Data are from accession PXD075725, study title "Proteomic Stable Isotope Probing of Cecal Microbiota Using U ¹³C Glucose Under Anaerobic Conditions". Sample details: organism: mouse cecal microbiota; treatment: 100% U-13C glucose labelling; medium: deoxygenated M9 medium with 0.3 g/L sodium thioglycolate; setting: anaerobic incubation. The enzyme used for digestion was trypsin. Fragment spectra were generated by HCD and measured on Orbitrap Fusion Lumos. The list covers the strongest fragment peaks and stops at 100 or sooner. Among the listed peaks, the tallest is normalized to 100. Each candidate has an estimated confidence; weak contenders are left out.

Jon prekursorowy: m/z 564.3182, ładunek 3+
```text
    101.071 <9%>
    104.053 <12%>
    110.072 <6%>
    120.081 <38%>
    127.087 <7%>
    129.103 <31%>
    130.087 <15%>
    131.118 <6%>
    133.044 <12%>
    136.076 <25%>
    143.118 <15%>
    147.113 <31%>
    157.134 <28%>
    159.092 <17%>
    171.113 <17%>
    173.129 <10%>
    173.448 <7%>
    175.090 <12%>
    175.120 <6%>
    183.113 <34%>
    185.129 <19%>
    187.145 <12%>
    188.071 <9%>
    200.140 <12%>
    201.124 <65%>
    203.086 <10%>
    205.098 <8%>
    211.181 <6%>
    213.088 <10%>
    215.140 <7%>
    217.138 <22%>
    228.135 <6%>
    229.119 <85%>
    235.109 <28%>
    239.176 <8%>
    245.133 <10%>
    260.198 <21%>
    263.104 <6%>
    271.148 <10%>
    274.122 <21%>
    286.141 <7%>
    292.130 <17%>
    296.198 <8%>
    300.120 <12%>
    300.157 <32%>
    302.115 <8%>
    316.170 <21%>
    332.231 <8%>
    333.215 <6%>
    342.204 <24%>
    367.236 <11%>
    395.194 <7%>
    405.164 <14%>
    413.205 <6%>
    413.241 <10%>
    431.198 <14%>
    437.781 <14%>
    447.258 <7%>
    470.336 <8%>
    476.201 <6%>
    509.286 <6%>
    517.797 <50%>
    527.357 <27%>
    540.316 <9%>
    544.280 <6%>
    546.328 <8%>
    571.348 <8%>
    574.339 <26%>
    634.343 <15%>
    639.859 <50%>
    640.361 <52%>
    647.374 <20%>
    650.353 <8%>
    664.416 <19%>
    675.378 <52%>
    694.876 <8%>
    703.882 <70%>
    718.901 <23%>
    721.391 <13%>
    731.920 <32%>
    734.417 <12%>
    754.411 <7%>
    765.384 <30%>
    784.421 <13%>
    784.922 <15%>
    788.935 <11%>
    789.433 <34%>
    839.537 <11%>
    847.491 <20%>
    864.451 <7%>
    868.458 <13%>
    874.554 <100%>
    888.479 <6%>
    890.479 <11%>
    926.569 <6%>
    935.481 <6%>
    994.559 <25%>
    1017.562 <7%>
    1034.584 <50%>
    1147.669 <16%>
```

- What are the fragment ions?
  y1 +K 147.113, y2 +L 260.198, y3++ +I 187.145, y4 +P 470.336, y5 +G 527.357, y6 +H 664.416, y8 +PL 874.554, y8++ 437.781, y9 +C(+57.02) 1034.584, y9++ 517.797, y10 +I 1147.669, y10++ 574.339, y11++ +M 639.859, y12++ +A 675.378, y13++ +I 731.920, y14++ +D 789.433, b2 +LD 229.119, b3 +I 342.204, b4 +A 413.241, b5 +M 544.280, y1-H2O 129.103, y1-NH3 130.087, y9-NH3 1017.562, y9-NH3++ 509.286, a2 201.124, internal IA-CO 157.134, internal AM-CO 175.090, internal IA 185.129, internal AM 203.086, internal MI-CO 217.138, internal MI 245.133, internal IC(+57.02) 274.122, internal DIA 300.157, internal IAM 316.170, internal MIC(+57.02) 405.164, internal DIAM 431.198, internal AMIC(+57.02) 476.201, imm. M 104.053, imm. H 110.072, imm. C(cam) 133.044, y11++ iso1 640.361

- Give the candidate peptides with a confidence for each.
  LDIAMIC(+57.02)PLHGPILK
Assignment confidence: 99%

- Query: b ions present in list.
  b2, b3, b4 and b5.

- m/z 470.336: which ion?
  The peak at m/z 470.336 is assigned to y4, which represents the last 4 residues (PILK), charge 1+.

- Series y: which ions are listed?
  y1, y2, y3, y4, y5, y6, y8, y9, y10, y11, y12, y13 and y14.